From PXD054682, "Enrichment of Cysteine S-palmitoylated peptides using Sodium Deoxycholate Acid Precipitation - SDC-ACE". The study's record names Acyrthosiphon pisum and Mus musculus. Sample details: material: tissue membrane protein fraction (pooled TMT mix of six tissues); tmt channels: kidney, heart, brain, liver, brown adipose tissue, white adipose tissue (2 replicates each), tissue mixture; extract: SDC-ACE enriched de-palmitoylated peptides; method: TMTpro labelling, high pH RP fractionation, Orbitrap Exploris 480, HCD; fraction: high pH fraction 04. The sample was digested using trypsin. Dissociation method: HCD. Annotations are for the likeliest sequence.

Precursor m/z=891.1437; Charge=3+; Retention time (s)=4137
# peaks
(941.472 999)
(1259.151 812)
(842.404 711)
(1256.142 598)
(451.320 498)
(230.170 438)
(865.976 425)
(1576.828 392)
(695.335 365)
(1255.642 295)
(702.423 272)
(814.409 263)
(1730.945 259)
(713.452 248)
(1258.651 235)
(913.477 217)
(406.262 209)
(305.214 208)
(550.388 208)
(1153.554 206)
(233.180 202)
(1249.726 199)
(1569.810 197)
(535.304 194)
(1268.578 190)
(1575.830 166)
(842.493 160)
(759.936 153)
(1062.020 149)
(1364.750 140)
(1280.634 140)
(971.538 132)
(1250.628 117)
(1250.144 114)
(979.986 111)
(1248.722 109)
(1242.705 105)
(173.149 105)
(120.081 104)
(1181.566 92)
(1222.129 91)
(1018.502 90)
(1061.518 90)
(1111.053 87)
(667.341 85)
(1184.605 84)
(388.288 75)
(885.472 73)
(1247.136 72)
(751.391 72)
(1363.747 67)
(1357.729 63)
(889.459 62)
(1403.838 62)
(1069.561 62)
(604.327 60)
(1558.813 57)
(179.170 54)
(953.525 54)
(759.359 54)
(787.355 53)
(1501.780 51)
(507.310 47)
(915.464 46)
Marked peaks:
y1	451.320
y2	550.388
y3	713.452
y4	842.493
y5	971.538
y6	1403.838
y6^2+	702.423
y7^2+	759.936
y9	1730.945
y9^2+	865.976
b1	406.262
b2	535.304
b3	695.335
b4	842.404
b5	941.472
b7	1153.554
b8	1268.578
b10^2+	915.464
b11^2+	979.986
b12^2+	1061.518
b13^2+	1111.053
y5-18	953.525
a2	507.310
a3	667.341
a4	814.409
a5	913.477
prec-17^3+	885.472
int. PDDK(tmtpro)E	889.459
int. PDDK(tmtpro)EE	1018.502
immonium F	120.081
intact tag	305.214
b12^2+ isotope	1062.020
Sequences that fit:
1. (tmtpro)-TEC(cam)FVPDDK(tmtpro)EEYVK(tmtpro)	99%
Modifications: a TMTpro tag on the N-terminus, carbamidomethylation on C3, a TMTpro tag on K9 and a TMTpro tag on K14 | Order not shown by the fragments: P6-D7